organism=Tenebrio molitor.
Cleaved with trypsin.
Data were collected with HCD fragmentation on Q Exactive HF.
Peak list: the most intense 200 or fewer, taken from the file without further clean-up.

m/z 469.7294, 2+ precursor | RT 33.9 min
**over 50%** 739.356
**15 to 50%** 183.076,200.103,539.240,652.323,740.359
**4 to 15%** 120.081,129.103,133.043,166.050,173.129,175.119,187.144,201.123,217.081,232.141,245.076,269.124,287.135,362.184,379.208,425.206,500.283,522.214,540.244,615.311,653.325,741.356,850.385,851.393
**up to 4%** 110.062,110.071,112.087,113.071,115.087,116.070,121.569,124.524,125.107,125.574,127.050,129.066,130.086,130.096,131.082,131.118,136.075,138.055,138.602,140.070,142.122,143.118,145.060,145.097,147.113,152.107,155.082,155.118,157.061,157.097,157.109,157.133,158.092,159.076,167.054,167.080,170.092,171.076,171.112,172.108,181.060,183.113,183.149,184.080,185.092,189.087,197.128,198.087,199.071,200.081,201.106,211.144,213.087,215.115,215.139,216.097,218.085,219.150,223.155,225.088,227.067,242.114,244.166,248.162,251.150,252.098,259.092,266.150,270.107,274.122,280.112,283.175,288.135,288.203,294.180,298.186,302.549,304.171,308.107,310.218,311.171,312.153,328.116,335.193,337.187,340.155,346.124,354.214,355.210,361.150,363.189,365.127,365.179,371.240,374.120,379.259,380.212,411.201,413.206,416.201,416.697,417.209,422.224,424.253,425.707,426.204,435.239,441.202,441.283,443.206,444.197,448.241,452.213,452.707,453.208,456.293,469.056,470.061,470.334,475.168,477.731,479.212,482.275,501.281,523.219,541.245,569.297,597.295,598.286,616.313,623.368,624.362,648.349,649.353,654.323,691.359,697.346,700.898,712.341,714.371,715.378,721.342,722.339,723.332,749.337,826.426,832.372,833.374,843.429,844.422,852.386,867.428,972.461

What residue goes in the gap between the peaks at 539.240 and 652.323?
For a gap of 113.083, the match is leucine or isoleucine (L/I), with residue mass 113.084.

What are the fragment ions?
imm R-NH3 = 112.087, imm F = 120.081, imm C(cam) = 133.043, y1-H2O = 157.109, y1-NH3 = 158.092, a2 = 172.108, internal SL-CO = 173.129, y1 = 175.119, b2-NH3 = 183.076, internal SL-H2O = 183.113, b2-NH3 13C = 184.080, internal QS-H2O = 198.087, b2 = 200.103, b2 13C = 201.106, internal SL = 201.123, y2-NH3 = 215.115, internal QS = 216.097, y2 = 232.141, b3-H2O = 269.124, b3-NH3 = 270.107, internal LC[Carbamidomethyl] = 274.122, internal C[Carbamidomethyl]F-CO = 280.112, b3 = 287.135, b3 13C = 288.135, internal C[Carbamidomethyl]F = 308.107, y3-NH3 = 362.184, y3-NH3 13C = 363.189, internal C[Carbamidomethyl]FG = 365.127, y3 = 379.208, y3 13C = 380.212, y7-H2O²⁺ = 425.206, y7-H2O²⁺ 13C = 425.707, y4-NH3 = 522.214, y4-NH3 13C = 523.219, y4 = 539.240, y4 13C = 540.244, y4 13C2 = 541.245, y5 = 652.323, y5 13C = 653.325, y5 13C2 = 654.323, y6-H2O = 721.342, y6-H2O 13C = 722.339, y6 = 739.356, y6 13C = 740.359, y6 13C2 = 741.356, y7-NH3 = 850.385, y7-NH3 13C = 851.393

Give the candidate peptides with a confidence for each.
AQSLC[Carbamidomethyl]FGR
Reliability: high, 99%

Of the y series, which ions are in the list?
y1, y2, y3, y4, y5 and y6.

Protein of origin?
Uncharacterized protein (GEV33_007341, A0A8J6LCG1), residues 62 to 69 (other genes whose proteins hold it: 3).